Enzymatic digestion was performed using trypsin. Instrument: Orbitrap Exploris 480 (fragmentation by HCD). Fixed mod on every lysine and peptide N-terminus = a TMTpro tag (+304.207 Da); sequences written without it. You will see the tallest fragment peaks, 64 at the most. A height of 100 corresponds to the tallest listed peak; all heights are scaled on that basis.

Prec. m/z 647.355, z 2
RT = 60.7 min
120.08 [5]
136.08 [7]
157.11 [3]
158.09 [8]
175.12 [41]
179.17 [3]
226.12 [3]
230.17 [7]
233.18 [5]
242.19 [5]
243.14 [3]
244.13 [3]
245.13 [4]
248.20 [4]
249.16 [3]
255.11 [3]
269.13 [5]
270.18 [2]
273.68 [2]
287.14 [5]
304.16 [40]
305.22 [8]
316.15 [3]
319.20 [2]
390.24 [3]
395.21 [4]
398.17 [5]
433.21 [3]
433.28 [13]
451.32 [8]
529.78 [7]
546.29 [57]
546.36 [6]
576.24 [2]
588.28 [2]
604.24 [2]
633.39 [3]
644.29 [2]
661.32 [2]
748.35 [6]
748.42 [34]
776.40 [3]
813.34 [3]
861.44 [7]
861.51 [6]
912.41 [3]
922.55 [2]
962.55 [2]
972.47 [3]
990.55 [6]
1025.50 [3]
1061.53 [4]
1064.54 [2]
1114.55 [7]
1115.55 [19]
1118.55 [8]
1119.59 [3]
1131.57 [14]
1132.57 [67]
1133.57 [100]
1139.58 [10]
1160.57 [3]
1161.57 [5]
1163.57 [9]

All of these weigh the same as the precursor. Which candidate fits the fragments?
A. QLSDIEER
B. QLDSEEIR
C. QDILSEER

It's A: QLSDIEER. In terms of matched b and y ions, the counts are 14 for A, 8 for B and 8 for C.

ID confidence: 0.99
Fragment ions: y1 at 175.12, y2 at 304.16, y3 at 433.21, y4 at 546.29, y5 at 661.32, y6 at 748.35, y7 at 861.44, b1 at 433.28, b2 at 546.36, b3 at 633.39, b4 at 748.42, b5 at 861.51, b6 at 990.55, b7 at 1119.59, y1-H2O at 157.11, y1-NH3 at 158.09, y2-NH3 at 287.14, y5-NH3 at 644.29, a6 at 962.55, int(LSD) at 316.15, tag ion at 305.22